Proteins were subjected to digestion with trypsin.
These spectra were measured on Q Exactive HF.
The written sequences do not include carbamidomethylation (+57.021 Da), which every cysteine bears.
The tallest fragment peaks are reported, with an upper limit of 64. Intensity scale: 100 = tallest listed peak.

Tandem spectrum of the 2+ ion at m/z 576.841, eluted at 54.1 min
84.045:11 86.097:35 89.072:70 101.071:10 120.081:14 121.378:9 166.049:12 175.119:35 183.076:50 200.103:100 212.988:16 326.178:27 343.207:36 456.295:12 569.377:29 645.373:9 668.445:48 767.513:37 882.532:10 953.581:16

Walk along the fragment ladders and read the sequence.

In neutral form, the 2+ precursor at m/z 576.841 has a mass of 1151.667 Da.

y ions read from the C-terminal end; the starting point is water plus a proton (19.018):
y1 175.119: +156.101 = R
y3 343.207: +168.088 = a gap that may be A + P (this step gives no order)
y4 456.295: +113.088 = L/I
y5 569.377: +113.082 = L/I
y6 668.445: +99.068 = V
y7 767.513: +99.068 = V
y8 882.532: +115.019 = D
y9 953.581: +71.049 = A
The whole peptide (MH+) lies 199.09 above the last y ion, matching a gap that may be A + Q (this step gives no order)

So far the sequence reads <gap 199.09>ADVVLL<gap 168.088>R, with masses in place of the unread parts. Each L may be isoleucine.

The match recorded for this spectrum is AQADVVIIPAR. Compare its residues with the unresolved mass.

199.09 Da is AQ, whose residues add up to 199.096.
168.088 Da is PA, whose residues add up to 168.090.
The whole peptide comes to 1151.666 Da, against 1151.667 measured.

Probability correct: 99%
Peaks accounted for: 200.10 b(2); 183.08 b(2)-17; 668.45 y(6); 767.51 y(7); 343.21 y(3); 175.12 y(1); 86.10 L/I immonium; 569.38 y(5); 326.18 y(3)-17; 953.58 y(9); 456.30 y(4); 84.05 Q-17 immonium; 101.07 Q immonium; 882.53 y(8)